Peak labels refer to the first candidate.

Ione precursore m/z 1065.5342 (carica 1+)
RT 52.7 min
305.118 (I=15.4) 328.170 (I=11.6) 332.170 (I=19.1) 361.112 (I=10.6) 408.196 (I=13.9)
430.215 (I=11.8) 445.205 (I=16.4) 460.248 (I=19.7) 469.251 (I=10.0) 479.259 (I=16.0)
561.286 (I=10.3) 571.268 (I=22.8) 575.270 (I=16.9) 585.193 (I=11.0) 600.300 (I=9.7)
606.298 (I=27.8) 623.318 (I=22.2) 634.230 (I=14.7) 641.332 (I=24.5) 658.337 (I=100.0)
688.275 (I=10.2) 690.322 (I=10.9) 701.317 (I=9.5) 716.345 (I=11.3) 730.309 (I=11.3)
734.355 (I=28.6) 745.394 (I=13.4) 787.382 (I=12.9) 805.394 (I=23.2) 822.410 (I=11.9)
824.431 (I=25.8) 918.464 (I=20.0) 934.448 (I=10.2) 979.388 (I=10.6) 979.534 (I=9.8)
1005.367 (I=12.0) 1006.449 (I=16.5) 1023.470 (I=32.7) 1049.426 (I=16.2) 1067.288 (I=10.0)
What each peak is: y(4) (460.25); y(5) (561.29); y(6) (658.34); y(8) (918.46); b(3) (408.20); b(5) (606.30); b(6) (734.36); b(7) (805.39); b(8) (934.45); y(6)-NH3 (641.33); b(6)-H2O (716.35); b(7)-H2O (787.38)
Potential peptides:
1. FPYPTQAEL | high, 99%
Modifications: none | Formula: C51H72N10O15 | Calculated monoisotopic mass: 1064.5179 Da | Precursor error: +8.5 ppm | Intensity explained: 42% | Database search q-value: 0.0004 | Source protein: Zinc fingers and homeoboxes protein 2 (ZHX2, Q9Y6X8) | Location: 284-292 | Species: Homo sapiens

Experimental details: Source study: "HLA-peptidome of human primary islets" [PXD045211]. Sampled organism(s): Homo sapiens. Sample conditions: material: pancreatic islets; clinical group: non-diabetic donor; treatment: none (untreated); extract: HLA class I-bound peptides (W6/32 immunoprecipitation). Protease digestion: not performed. Mass spectrometer used: timsTOF SCP.